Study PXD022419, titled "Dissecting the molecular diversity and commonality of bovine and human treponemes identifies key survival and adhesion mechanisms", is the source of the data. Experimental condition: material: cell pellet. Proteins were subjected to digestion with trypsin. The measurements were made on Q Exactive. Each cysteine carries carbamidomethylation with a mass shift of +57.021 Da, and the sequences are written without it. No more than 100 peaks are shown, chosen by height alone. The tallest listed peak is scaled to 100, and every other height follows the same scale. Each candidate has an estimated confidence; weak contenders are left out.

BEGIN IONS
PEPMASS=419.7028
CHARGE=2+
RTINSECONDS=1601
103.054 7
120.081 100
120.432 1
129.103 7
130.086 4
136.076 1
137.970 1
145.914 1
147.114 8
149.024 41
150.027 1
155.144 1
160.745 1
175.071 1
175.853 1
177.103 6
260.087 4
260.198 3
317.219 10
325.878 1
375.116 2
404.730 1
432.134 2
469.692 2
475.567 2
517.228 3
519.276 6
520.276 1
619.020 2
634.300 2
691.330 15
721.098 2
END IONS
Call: FGDSDGLK
Match probability: 0.99
Mods: none | Calculated mass: 837.3868 Da | Precursor error: +5.0 ppm | Intensity explained: 70% | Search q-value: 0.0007 | Observed mass: 837.391 Da | Stretches of unproven order: S4-D5
Interpreted peaks: immonium F 120.08; y1-H2O 129.10; y1-NH3 130.09; y1 147.11; a2 177.10; internal-GDS 260.09; y2 260.20; y3 317.22; internal-GDSD 375.12; y5 519.28; y5 13C 520.28; y6 634.30; y7 691.33